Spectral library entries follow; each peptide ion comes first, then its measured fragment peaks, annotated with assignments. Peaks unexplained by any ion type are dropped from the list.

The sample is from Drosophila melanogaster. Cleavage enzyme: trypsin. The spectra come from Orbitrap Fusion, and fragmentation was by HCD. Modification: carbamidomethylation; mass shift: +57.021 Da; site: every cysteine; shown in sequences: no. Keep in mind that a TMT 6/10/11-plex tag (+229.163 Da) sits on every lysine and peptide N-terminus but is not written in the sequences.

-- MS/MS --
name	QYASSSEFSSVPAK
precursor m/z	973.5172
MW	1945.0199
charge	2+
120.081(60) = immonium F
230.169(549) = intact tag
235.107(26) = int(YA)
330.233(180) = a(1)
358.228(367) = b(1)
376.275(285) = y(1)
447.312(46) = y(2)
493.296(82) = a(2)
521.292(219) = b(2)
526.353(32) = y(3)-H2O
544.365(999) = y(3)
564.333(33) = a(3)
592.328(222) = b(3)
643.432(68) = y(4)
679.362(120) = b(4)
730.464(56) = y(5)
766.392(90) = b(5)
817.498(52) = y(6)
825.432(32) = a(6)
835.413(32) = b(6)-H2O
853.422(81) = b(6)
954.469(35) = a(7)
964.563(32) = y(7)
982.467(154) = b(7)
983.469(160) = b(7) isotope
1129.531(62) = b(8)
1216.564(60) = b(9)
1217.569(89) = b(9) isotope
1275.603(46) = a(10)
1276.604(51) = a(10) isotope
1285.588(72) = b(10)-H2O
1303.599(72) = b(10)
1384.656(51) = b(11)-H2O
1385.656(84) = b(11)-H2O isotope
How sure: very high